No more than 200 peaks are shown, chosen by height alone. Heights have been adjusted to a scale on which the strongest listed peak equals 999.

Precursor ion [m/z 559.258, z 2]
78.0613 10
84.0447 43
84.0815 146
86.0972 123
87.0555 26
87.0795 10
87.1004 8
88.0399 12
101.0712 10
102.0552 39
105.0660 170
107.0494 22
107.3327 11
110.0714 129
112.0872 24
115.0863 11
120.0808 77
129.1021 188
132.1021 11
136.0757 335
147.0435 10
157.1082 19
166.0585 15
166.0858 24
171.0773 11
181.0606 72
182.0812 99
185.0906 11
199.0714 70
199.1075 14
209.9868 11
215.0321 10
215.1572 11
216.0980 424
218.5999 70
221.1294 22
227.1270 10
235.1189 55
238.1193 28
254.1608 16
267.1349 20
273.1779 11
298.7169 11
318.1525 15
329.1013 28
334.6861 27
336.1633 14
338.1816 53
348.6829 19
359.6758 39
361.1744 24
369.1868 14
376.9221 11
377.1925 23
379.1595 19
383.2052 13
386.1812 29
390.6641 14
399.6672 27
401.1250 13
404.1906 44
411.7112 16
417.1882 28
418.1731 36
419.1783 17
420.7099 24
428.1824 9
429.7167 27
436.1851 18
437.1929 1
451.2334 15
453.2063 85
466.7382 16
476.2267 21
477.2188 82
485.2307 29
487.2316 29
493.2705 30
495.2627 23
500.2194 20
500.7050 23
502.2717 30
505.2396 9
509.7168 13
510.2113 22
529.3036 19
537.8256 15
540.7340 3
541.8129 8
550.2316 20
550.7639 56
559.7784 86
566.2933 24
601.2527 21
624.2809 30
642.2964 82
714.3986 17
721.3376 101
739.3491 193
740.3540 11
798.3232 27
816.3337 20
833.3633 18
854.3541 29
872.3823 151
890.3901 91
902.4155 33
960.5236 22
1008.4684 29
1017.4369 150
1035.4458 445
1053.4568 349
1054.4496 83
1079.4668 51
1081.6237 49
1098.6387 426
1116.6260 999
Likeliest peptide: SQYPHTHTF (0.99)
PTMs: none | Elemental formula: C51H68N14O15 | Calculated mass: 1116.4989 Da | Explained intensity: 26% | Cleavages seen: 7 of 8 | Protein match: Inactive tyrosine-protein kinase transmembrane receptor ROR1 (ROR1, Q01973) | Neutral mass: 1116.501 Da
Ions assigned: y1 166.0858, y2 267.1349, y3 404.1906, y4 505.2396, y5 642.2964, y6 739.3491, y7 902.4155, b2 216.0980, b3 379.1595, y3-18 386.1812, y4-18 487.2316, y5-18 624.2809, y6-18 721.3376, y6-18(2+) 361.1744, b2-17 199.0714, b7-18 833.3633, b7-18(2+) 417.1882, internal PHT-18 318.1525, internal PHT 336.1633, internal HTHT 477.2188, Q-17 immonium 84.0447, Q immonium 101.0712, H immonium 110.0714, F immonium 120.0808, Y immonium 136.0757, y6 13C 740.3540

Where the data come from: Organism: Homo sapiens. Recorded for this sample: extract: MHC class I immunoprecipitated peptides. Digestion: none; peptides measured without protease treatment. Instrument used: orbitrap.